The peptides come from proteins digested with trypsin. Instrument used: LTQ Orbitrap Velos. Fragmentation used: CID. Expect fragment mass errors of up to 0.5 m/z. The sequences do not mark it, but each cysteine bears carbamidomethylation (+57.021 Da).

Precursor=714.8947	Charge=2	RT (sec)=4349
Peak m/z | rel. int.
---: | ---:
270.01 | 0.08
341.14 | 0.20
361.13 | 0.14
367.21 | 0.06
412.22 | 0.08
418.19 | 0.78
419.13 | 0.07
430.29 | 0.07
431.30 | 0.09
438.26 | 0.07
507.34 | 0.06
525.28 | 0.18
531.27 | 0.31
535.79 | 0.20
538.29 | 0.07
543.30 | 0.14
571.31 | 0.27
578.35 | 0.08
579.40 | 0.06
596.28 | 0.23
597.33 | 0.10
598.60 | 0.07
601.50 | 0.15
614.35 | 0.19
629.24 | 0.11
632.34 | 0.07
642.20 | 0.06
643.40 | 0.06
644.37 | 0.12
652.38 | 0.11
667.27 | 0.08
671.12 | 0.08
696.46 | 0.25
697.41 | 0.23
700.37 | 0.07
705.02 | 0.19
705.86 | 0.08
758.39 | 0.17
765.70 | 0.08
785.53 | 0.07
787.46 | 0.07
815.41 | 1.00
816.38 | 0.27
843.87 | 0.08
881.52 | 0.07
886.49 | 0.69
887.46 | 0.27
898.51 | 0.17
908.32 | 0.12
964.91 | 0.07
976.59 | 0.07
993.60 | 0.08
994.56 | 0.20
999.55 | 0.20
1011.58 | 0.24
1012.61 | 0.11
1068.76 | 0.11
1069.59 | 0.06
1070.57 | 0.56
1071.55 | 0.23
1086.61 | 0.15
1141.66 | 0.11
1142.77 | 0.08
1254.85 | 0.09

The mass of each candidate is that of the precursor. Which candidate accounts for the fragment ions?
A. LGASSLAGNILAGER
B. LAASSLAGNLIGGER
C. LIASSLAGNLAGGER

Result: B, LAASSLAGNLIGGER. Totals of matched b and y ions: 4 for A, 18 for B and 6 for C.

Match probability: 0.99
Interpreted peaks:
361.13  y3
412.22  b5-H2O
418.19  y4
419.13  y4+i
430.29  b5
525.28  b6-H2O
531.27  y5
543.30  b6
578.35  y12-H2O²⁺
596.28  b7-H2O
597.33  b7-H2O+i
614.35  b7
643.40  a8
644.37  y6
758.39  y7
785.53  b9
815.41  y8
816.38  y8+i
881.52  b10-NH3
886.49  y9
887.46  y9+i
898.51  b10
993.60  b11-H2O
994.56  b11-NH3
999.55  y10
1011.58  b11
1012.61  b11+i
1086.61  y11